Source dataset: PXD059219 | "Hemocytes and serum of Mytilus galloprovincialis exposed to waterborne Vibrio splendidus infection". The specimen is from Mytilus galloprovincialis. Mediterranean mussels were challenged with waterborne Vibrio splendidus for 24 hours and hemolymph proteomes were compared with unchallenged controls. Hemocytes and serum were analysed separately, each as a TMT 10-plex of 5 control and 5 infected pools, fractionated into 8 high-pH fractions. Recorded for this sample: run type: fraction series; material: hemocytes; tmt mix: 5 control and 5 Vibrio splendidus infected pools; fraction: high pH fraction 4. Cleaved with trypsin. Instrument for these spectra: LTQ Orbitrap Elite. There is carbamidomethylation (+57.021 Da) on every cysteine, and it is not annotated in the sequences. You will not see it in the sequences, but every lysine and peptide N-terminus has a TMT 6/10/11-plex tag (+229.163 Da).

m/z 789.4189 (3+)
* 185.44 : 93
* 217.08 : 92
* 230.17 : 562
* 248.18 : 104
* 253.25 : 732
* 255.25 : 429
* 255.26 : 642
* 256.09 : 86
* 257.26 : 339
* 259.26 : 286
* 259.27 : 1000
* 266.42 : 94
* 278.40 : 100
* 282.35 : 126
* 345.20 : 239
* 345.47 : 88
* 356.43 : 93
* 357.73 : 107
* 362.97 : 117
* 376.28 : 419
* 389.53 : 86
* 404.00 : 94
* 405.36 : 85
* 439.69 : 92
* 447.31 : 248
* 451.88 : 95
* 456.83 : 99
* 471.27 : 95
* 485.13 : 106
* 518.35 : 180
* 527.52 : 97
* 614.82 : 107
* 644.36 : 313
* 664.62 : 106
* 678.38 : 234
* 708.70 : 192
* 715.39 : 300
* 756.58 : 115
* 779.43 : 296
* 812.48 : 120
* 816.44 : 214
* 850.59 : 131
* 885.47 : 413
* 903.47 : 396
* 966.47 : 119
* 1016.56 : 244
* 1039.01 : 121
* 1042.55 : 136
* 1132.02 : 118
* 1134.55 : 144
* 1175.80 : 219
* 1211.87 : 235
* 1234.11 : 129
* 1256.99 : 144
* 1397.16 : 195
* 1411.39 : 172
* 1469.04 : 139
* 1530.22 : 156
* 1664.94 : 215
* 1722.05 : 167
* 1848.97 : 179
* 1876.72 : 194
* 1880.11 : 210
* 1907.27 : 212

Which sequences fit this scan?
ATQGGATSIIGGGDTATCAAK
Probability correct: 99%
Other contenders: none close

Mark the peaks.
intact tag 230.17, y1 376.28, y2 447.31, y3 518.35, b5 644.36, y4 678.38, b6 715.39, y5 779.43, b7 816.44, b8-H2O 885.47, b8 903.47, b9 1016.56

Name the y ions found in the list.
y1, y2, y3, y4 and y5.